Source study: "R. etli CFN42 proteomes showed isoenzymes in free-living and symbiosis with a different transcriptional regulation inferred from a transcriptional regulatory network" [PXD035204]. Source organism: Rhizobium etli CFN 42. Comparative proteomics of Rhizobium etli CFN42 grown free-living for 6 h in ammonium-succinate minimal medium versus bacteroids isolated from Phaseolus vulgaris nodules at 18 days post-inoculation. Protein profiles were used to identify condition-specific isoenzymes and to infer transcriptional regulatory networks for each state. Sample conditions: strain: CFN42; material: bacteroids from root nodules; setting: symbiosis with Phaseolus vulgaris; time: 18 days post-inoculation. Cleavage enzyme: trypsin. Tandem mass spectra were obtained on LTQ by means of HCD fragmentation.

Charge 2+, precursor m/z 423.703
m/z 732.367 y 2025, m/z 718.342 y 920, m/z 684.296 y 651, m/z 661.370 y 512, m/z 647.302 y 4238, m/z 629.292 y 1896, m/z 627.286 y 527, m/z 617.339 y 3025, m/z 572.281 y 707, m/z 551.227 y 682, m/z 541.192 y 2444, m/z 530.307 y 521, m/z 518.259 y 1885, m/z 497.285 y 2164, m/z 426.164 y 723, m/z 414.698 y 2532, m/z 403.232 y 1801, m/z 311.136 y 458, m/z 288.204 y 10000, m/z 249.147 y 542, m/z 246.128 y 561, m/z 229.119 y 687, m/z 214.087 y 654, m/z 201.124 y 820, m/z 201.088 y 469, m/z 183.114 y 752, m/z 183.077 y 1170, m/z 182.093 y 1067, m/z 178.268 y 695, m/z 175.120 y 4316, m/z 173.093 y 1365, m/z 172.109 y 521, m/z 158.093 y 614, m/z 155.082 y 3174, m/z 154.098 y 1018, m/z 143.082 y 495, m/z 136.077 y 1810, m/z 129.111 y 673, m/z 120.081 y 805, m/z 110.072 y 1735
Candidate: QAEDDLR
Probability: 0.99
Calculated mass: 845.3879 Da
Explained intensity: 62%
From protein: Uncharacterized protein (RHE_PF00257, Q2JZ39)
Residues: 40-46
Observed mass: 845.391 Da
Order taken from the database: none
Marked peaks: y1-NH3 (158.093), a2 (172.109), internal-AE-CO (173.093), y1 (175.120), b2-H2O (182.093), b2-NH3 (183.077), internal-AE (201.088), internal-DL-CO (201.124), internal-DL (229.119), y2 (288.204), b3-H2O (311.136), y3 (403.232), p-H2O++ (414.698), b4-H2O (426.164), y4 (518.259), b5-H2O (541.192), y5-H2O (629.292), y5 (647.302), y6 (718.342)